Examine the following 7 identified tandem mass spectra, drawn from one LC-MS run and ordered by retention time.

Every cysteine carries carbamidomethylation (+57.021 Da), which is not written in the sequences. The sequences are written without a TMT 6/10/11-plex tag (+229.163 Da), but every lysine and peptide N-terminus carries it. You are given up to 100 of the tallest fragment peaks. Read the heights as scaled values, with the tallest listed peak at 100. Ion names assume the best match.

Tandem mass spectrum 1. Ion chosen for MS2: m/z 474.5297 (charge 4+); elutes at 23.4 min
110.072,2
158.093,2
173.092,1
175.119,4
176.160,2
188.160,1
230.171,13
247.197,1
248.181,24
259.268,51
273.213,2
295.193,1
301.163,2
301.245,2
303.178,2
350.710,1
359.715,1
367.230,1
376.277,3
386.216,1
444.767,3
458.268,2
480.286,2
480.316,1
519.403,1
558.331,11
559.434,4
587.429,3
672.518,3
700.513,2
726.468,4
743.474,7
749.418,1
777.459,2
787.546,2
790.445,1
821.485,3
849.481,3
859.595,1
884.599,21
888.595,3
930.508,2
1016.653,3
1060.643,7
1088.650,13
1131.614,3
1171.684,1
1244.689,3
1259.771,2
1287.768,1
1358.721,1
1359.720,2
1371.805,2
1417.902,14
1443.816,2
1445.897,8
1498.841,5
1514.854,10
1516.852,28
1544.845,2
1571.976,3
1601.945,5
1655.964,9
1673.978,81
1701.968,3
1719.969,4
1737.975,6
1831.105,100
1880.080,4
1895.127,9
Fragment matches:
  175.119 y1
  303.178 y3
  587.429 b1
  700.513 b2
  787.546 b3
  1445.897 b7
  158.093 y1-NH3
  386.216 y4-CH4SO
  743.474 y5-CH4SO
  790.445 y5-NH3
  1244.689 y10-CH4SO
  559.434 a1
  672.518 a2
  1417.902 a7
  230.171 cleaved tag
Ranked matches:
1) KISEGDKM(ox)AGR (0.90)
Precursor mass error: -0.9 ppm | Share of listed intensity explained: 13% | Protein: DNA-directed RNA polymerase subunit beta (rpoB, P37870) | Neutral mass: 1894.090 Da

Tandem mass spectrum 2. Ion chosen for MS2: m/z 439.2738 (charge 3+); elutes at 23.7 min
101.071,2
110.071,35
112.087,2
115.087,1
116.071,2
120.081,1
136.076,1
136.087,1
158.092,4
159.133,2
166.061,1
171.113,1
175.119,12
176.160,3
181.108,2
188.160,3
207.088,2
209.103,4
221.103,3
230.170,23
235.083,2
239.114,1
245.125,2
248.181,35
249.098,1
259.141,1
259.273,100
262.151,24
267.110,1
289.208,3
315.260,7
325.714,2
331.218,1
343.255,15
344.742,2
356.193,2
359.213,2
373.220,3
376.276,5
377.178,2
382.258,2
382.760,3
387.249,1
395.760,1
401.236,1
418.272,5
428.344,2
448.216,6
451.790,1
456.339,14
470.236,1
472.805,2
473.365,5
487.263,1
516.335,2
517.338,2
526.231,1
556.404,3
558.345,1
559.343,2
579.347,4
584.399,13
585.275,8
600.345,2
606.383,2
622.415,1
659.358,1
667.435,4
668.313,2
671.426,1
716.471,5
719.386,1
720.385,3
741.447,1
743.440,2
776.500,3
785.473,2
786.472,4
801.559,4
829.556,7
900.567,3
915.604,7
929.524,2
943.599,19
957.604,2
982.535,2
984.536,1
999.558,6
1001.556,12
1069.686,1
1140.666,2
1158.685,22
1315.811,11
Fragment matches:
  175.119 y1
  373.220 y3
  487.263 y4
  600.345 y5
  957.604 y6
  359.213 b1
  716.471 b2
  829.556 b3
  943.599 b4
  158.092 y1-NH3
  259.141 y2-NH3
  356.193 y3-NH3
  470.236 y4-NH3
  331.218 a1
  801.559 a3
  915.604 a4
  1315.811 parent
  112.087 imm(R-NH3)
  230.170 cleaved tag
Ranked matches:
1) EKLNPTR (0.90)
Precursor mass error: -2.2 ppm | Share of listed intensity explained: 20% | Protein: Probable L-serine dehydratase, alpha chain (sdaAA, O34607) | Neutral mass: 1314.800 Da

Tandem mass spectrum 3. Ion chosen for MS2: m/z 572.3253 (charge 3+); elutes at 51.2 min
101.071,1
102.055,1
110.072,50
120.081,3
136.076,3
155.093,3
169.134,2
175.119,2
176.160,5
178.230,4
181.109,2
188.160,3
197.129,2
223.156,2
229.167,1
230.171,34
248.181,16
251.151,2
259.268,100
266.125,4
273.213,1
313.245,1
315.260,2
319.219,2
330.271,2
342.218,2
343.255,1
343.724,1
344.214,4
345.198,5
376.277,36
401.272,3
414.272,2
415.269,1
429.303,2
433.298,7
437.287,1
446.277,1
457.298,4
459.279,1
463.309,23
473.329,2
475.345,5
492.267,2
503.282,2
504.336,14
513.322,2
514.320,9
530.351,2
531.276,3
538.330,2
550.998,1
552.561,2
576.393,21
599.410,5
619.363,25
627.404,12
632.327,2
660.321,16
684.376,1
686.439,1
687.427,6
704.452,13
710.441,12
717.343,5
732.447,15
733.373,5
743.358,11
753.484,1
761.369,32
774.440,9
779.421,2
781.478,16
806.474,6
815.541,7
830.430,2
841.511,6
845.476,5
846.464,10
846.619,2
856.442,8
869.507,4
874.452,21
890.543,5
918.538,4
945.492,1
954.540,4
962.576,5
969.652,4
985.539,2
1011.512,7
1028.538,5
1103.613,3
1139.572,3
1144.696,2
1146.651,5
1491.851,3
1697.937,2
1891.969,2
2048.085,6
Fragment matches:
  376.277 y1
  463.309 y2
  576.393 y3
  704.452 y4
  841.511 y5
  345.198 b1
  531.276 b2
  660.321 b3
  761.369 b4
  874.452 b5
  1011.512 b6
  1139.572 b7
  223.156 y2-H2O(2+)
  686.439 y4-H2O
  687.427 y4-NH3
  343.724 y4-H2O(2+)
  344.214 y4-NH3(2+)
  743.358 b4-H2O
  856.442 b5-H2O
  503.282 a2
  632.327 a3
  733.373 a4
  101.071 imm(Q)
  102.055 imm(E)
  110.072 imm(H)
  230.171 cleaved tag
Ranked matches:
1) DWETIHQISK (0.99)
Precursor mass error: +5.0 ppm | Share of listed intensity explained: 43% | Protein: Lipoate-protein ligase LplJ (lplJ, O07608) | Neutral mass: 1713.954 Da

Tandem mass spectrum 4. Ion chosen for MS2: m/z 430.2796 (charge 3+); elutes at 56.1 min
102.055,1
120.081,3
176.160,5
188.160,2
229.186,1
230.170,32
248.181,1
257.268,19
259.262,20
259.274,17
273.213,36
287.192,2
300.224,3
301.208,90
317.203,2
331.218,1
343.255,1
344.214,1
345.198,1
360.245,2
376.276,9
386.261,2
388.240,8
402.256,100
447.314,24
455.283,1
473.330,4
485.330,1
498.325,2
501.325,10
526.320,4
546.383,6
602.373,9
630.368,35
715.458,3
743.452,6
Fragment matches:
  376.276 y1
  447.314 y2
  546.383 y3
  287.192 b1
  388.240 b2
  501.325 b3
  630.368 b4
  743.452 b5
  360.245 a2
  473.330 a3
  602.373 a4
  715.458 a5
  102.055 imm(E)
  230.170 cleaved tag
Ranked matches:
1) GTLELVAK (0.99)
Precursor mass error: +0.1 ppm | Share of listed intensity explained: 32% | Protein: Phenylalanine--tRNA ligase alpha subunit (pheS, P17921) | Neutral mass: 1287.817 Da

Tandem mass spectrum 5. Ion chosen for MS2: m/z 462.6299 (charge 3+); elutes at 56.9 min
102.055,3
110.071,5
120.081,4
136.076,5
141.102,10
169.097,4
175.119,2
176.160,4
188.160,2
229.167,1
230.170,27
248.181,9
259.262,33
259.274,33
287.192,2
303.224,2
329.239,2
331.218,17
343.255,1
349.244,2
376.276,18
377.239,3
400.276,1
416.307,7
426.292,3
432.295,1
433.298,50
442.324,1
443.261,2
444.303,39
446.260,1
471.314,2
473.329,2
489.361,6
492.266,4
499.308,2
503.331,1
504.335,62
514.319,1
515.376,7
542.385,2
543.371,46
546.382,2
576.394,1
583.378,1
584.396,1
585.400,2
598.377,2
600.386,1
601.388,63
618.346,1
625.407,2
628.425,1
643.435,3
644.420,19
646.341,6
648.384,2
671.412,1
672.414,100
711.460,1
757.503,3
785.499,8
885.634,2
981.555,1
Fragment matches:
  376.276 y1
  433.298 y2
  504.335 y3
  601.388 y4
  331.218 b1
  444.303 b2
  543.371 b3
  672.414 b4
  785.499 b5
  583.378 y4-H2O
  426.292 b2-H2O
  303.224 a1
  416.307 a2
  515.376 a3
  644.420 a4
  757.503 a5
  141.102 int(PA-CO)
  169.097 int(PA)
  102.055 imm(E)
  230.170 cleaved tag
Ranked matches:
1) TIVEIPAGK (0.99)
Precursor mass error: -1.2 ppm | Share of listed intensity explained: 75% | Protein: ADP-ribose pyrophosphatase (nudF, P54570) | Neutral mass: 1384.868 Da

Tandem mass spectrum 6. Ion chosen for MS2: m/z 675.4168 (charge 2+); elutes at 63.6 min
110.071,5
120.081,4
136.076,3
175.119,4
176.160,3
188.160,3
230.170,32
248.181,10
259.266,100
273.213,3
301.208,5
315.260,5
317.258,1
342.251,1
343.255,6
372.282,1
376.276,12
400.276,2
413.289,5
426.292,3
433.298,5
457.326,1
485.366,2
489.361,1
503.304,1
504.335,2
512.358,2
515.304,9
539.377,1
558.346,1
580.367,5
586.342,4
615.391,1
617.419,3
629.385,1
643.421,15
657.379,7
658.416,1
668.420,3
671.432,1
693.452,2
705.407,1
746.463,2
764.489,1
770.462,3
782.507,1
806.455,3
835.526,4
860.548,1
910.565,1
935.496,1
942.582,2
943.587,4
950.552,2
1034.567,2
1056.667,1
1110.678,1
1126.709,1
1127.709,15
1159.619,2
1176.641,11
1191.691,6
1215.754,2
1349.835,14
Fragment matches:
  376.276 y1
  433.298 y2
  580.367 y3
  693.452 y4
  764.489 y5
  835.526 y6
  950.552 y7
  301.208 b1
  400.276 b2
  515.304 b3
  586.342 b4
  657.379 b5
  770.462 b6
  273.213 a1
  372.282 a2
  558.346 a4
  629.385 a5
  120.081 imm(F)
  230.170 cleaved tag
Ranked matches:
1) AVDAAIFGK (0.99)
Precursor mass error: +5.2 ppm | Share of listed intensity explained: 29% | Protein: Putative aldehyde dehydrogenase AldY (aldY, P94358) | Neutral mass: 1348.819 Da

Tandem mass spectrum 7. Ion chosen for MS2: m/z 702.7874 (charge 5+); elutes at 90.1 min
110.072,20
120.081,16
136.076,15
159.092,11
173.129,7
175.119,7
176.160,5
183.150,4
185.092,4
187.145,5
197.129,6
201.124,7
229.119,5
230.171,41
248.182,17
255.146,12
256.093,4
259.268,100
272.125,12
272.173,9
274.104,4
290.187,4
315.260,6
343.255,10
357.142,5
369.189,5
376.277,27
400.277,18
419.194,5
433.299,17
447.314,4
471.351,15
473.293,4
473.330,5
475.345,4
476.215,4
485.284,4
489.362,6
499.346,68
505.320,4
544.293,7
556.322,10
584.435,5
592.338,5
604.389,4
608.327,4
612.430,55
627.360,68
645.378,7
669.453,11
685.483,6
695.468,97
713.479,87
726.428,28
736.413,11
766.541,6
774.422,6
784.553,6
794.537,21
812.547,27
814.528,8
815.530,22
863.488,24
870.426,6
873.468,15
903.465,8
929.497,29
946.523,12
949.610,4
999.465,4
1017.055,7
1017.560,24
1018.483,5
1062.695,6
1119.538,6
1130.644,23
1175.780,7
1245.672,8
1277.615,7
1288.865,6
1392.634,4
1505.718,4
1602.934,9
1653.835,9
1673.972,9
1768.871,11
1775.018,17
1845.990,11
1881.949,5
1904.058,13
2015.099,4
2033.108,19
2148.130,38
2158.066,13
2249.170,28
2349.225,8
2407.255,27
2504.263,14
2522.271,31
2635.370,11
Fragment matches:
  175.119 y1
  272.173 y2
  485.284 y4
  556.322 y5
  627.360 y6
  726.428 y7
  863.488 y8
  343.255 b1
  400.277 b2
  499.346 b3
  612.430 b4
  713.479 b5
  812.547 b6
  255.146 y2-NH3
  369.189 y3-NH3
  946.523 y9-CH4SO
  1017.560 y10-CH4SO
  1130.644 y11-CH4SO
  1245.672 y12-CH4SO
  1602.934 y13-CH4SO
  1673.972 y14-CH4SO
  1775.018 y15-CH4SO
  1904.058 y16-CH4SO
  2033.108 y17-CH4SO
  2148.130 y18-CH4SO
  2249.170 y19-CH4SO
  2407.255 y21-CH4SO
  695.468 b5-H2O
  794.537 b6-H2O
  315.260 a1
  471.351 a3
  584.435 a4
  685.483 a5
  784.553 a6
  645.378 int(TAKD)
  110.072 imm(H)
  230.171 cleaved tag
Ranked matches:
1) IGVLTVLNGTTDEETAKDIAM(ox)HVAAVNPR (0.90)
Precursor mass error: +1.2 ppm | Share of listed intensity explained: 58% | Protein: Elongation factor Ts (tsf, P80700) | Neutral mass: 3508.901 Da

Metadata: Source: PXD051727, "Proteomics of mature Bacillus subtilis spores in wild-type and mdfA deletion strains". Sample organism: Bacillus subtilis PY79. The sample: strain: PY79; material: mature spores; extract: high pH reversed-phase peptide fraction; fraction: 5. The protease here was trypsin. Tandem mass spectra were obtained on Orbitrap Fusion.